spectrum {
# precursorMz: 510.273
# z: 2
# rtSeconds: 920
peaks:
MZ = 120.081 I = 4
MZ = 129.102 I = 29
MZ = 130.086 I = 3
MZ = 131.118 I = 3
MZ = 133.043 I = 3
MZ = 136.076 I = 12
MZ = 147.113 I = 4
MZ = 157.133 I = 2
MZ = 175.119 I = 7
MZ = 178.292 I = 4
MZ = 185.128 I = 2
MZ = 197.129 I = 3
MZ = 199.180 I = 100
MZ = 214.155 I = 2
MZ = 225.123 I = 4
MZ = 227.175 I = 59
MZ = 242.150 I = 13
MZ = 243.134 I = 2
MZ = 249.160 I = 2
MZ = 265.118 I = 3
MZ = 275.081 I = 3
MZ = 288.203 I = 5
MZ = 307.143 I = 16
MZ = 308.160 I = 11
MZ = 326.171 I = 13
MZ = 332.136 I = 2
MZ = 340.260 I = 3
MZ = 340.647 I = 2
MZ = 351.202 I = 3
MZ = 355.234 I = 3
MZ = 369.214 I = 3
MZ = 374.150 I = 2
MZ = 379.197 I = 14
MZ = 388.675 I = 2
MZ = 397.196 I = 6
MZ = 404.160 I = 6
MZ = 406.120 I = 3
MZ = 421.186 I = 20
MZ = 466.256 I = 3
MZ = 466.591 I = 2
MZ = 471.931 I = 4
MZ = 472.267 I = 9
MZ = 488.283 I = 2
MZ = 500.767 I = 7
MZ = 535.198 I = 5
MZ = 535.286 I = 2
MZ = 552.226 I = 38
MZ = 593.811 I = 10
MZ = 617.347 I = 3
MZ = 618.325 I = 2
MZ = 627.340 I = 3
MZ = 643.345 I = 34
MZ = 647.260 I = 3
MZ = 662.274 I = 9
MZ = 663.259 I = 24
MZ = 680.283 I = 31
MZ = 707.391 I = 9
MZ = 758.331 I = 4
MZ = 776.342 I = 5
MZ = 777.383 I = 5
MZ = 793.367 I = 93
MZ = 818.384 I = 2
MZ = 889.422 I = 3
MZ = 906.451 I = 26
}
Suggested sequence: ILLQMNC(cam)K
Match confidence: 0.99
Chemical formula: C43H78N12O12S2 | Matched intensity: 70% | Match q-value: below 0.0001 | Source protein: Piwi-like protein 2 (Piwil2, Q8CDG1) | Position in protein: 715-722 | Taxon: Mus musculus | Observed mass: 1018.531 Da | Order not fixed by the main ion series: none
Explained peaks:
- 147.11: y1 +K
- 307.14: y2 +C(cam)
- 421.19: y3 +N
- 552.23: y4 +M
- 680.28: y5 +Q
- 340.65: y5^2
- 793.37: y6 +L
- 906.45: y7 +L
- 227.18: b2 +IL
- 340.26: b3 +L
- 129.10: y1-H2O
- 130.09: y1-NH3
- 404.16: y3-NH3
- 535.20: y4-NH3
- 663.26: y5-NH3
- 332.14: y5-NH3^2
- 776.34: y6-NH3
- 388.68: y6-NH3^2
- 889.42: y7-NH3
- 199.18: a2
- 214.16: LQ-CO internal
- 242.15: LQ internal
- 275.08: NC(cam) internal
- 355.23: LLQ internal
- 374.15: QMN internal
- 406.12: MNC(cam) internal
- 133.04: C(cam) immonium

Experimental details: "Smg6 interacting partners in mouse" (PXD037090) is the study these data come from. The origin of the sample is Mus musculus. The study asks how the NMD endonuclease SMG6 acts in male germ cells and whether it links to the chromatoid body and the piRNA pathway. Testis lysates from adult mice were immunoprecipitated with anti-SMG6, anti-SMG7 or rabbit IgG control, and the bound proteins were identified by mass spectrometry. Experimental condition: material: chromatoid body from testis; genotype: Smg6 germ-cell conditional knockout (Ngn3-Cre); extract: DDX4 immunoprecipitation (chromatoid body isolation). enzyme=trypsin. Instrument and fragmentation method: LTQ Orbitrap Elite, HCD.